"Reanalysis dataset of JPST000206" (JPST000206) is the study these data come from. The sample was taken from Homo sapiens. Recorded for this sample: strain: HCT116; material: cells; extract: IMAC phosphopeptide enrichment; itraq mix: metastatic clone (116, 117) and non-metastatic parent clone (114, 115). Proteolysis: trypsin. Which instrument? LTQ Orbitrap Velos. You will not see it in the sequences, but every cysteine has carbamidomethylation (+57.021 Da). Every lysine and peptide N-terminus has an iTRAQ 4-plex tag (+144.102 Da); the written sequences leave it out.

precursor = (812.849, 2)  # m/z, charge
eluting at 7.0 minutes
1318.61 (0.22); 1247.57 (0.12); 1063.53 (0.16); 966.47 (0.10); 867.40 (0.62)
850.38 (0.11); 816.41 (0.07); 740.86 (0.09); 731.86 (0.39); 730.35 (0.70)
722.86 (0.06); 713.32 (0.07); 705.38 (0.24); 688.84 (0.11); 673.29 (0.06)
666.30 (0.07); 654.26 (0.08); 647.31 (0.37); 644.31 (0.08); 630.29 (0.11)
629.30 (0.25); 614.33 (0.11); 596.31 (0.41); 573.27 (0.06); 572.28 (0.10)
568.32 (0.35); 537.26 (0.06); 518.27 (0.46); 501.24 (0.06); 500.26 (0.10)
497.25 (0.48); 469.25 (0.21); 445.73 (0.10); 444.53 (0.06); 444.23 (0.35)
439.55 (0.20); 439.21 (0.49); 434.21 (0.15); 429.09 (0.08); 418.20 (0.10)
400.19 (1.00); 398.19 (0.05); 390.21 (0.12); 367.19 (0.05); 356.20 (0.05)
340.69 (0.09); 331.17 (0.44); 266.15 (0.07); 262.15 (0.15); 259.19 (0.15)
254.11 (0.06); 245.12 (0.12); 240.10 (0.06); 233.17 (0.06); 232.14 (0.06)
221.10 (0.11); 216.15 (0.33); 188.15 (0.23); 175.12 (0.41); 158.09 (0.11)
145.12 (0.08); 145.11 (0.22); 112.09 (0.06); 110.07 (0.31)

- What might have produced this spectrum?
  ADS(+79.97)PVHM(+15.99)EQQSR
Est. probability: 0.98
Could also be: n/a

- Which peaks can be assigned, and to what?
  175.12 [y1] | 262.15 [y2] | 390.21 [y3] | 518.27 [y4] | 647.31 [y5] | 216.15 [b1] | 331.17 [b2] | 158.09 [y1-NH3] | 245.12 [y2-NH3] | 500.26 [y4-H2O] | 501.24 [y4-NH3] | 629.30 [y5-H2O] | 730.35 [y6-CH4SO] | 867.40 [y7-CH4SO] | 966.47 [y8-CH4SO] | 1063.53 [y9-CH4SO] | 400.19 [b3-H3PO4] | 497.25 [b4-H3PO4] | 596.31 [b5-H3PO4] | 367.19 [b6-H3PO4^2+] | 188.15 [a1] | 110.07 [immonium H] | 112.09 [immonium R-NH3] | 145.11 [cleaved tag] | 630.29 [y5-H2O isotope]

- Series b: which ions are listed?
  b1 and b2.

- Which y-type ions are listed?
  y1, y2, y3, y4 and y5.